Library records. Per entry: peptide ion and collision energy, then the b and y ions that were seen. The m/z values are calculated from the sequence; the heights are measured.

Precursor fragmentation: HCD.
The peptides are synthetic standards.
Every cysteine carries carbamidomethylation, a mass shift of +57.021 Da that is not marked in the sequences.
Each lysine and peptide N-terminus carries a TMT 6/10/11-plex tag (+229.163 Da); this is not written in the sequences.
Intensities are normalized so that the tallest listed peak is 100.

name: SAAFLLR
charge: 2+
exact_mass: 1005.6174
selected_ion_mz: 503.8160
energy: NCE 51
mz: [719.429,690.430,619.393,606.345,548.355,459.276,401.287,388.239,317.202,288.203,175.119]
intensity: [1,2,2,25,2,100,3,58,20,6,57]
label: ["b5","y6","y5","b4","y4","b3","y3","b2","b1","y2","y1"]

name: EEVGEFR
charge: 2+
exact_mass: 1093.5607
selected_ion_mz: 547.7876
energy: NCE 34
mz: [920.456,773.388,736.362,644.345,607.320,587.324,508.251,488.255,359.213,322.187,175.119]
intensity: [5,34,4,9,7,8,3,16,10,100,29]
label: ["b6","b5","y6","b4","y5","b3","y4","b2","b1","y2","y1"]

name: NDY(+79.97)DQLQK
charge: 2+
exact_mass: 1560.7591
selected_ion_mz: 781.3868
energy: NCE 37
mz: [1218.561,1186.498,1103.534,1058.439,945.355,860.504,817.297,745.477,702.270,617.418,504.334,459.240,376.276,344.213]
intensity: [12,19,18,25,45,15,79,61,18,31,59,84,100,40]
label: ["y7","b7","y6","b6","b5","y5","b4","y4","b3","y3","y2","b2","y1","b1"]

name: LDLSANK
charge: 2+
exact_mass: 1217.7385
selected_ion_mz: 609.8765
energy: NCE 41
mz: [876.499,843.477,761.472,729.434,658.397,648.388,571.365,561.356,490.319,458.281,376.276,343.254]
intensity: [15,7,23,8,25,24,15,16,20,100,33,25]
label: ["y6","b6","y5","b5","b4","y4","b3","y3","y2","b2","y1","b1"]

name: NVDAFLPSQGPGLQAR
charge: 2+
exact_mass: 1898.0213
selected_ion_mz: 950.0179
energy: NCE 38
mz: [1555.823,1456.754,1341.727,1270.690,1258.663,1201.641,1123.622,1073.583,1010.538,986.551,913.485,889.498,826.453,776.414,698.394,641.373,629.346,558.308,544.320,487.299,443.282,374.215,344.213,246.156,175.119]
intensity: [4,9,29,9,2,2,12,1,52,1,5,37,4,57,14,11,51,100,2,3,22,5,69,5,25]
label: ["y15","y14","y13","y12","b10","b9","y11","b8","y10","b7","y9","b6","y8","b5","y7","y6","b4","b3","y5","y4","b2","y3","b1","y2","y1"]

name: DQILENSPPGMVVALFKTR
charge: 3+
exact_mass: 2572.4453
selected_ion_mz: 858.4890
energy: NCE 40
mz: [1631.950,1544.918,1447.866,1350.813,1293.791,1162.751,1063.682,1029.541,964.614,942.509,893.577,828.466,816.479,780.493,772.963,724.436,699.424,675.910,647.399,633.424,586.340,581.879,532.345,482.811,473.256,447.292,390.750,345.197,317.216,276.167,175.119]
intensity: [2,9,25,9,5,13,22,33,24,38,12,56,3,13,32,28,62,2,4,6,100,5,4,4,84,3,3,50,1,5,17]
label: ["y13","y12","y11","y10","y9","y8","y7","b7","y6","b6","y5","b5","y13++","y4","y12++","y11++","b4","y10++","y9++","y3","b3","y8++","y7++","y6++","b2","y5++","y4++","b1","y3++","y2","y1"]

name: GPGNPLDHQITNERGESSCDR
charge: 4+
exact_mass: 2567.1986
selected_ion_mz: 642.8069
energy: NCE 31
mz: [958.929,902.387,880.473,844.874,810.305,801.907,798.703,776.344,765.446,712.315,671.973,655.773,648.996,629.841,601.927,573.299,563.585,555.309,509.269,175.119]
intensity: [9,87,43,57,9,4,22,74,9,61,30,26,9,9,13,30,57,100,17,17]
label: ["y16++","y15++","b7","y14++","y7","b13++","b20+++","y13++","b6","y12++","y17+++","y11++","b16+++","b10++","y15+++","b9++","y14+++","b4","b8++","y1"]

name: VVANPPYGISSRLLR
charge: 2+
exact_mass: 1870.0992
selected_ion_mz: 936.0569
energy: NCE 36
mz: [1542.875,1258.727,1161.674,901.558,849.001,771.941,735.917,710.440,686.888,644.420,629.867,613.387,499.344,428.307,401.287,329.239,288.203,175.119]
intensity: [3,25,3,4,9,5,4,7,6,3,21,100,64,71,7,91,3,37]
label: ["y14","y11","y10","y8","b14++","y14++","b12++","b5","y12++","y5","y11++","b4","b3","b2","y3","b1","y2","y1"]